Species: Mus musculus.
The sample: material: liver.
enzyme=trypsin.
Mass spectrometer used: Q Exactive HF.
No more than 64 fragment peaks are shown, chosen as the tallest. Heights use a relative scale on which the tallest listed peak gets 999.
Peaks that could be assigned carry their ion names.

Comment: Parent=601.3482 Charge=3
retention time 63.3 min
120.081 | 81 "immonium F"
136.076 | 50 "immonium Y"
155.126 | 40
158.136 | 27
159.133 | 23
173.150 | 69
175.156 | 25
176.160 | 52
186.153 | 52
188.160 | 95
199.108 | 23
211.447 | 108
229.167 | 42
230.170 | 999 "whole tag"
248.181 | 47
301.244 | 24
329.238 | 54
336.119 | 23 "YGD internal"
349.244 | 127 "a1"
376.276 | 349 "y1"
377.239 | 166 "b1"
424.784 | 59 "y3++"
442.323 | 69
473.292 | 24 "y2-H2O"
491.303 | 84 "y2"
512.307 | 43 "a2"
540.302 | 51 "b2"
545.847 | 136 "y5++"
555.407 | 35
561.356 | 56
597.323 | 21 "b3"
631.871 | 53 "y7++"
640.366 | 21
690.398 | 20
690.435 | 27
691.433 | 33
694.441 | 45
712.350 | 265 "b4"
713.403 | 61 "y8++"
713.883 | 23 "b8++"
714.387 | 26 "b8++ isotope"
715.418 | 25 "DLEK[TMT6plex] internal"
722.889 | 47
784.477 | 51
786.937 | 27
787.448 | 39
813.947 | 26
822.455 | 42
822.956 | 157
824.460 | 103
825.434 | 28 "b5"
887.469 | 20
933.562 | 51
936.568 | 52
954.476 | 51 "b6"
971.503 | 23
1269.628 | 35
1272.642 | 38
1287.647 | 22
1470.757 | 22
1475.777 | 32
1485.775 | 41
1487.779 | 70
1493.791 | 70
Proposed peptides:
#1 [TMT6plex]-FYGDLEK[TMT6plex]DK[TMT6plex]	0.99
Intensity explained: 58%
Cleavages seen: 8 of 8
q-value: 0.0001
Protein: Calreticulin (Calr, P14211)
Residues: 56-64
Species: Mus musculus
Order not fixed by the main ion series: none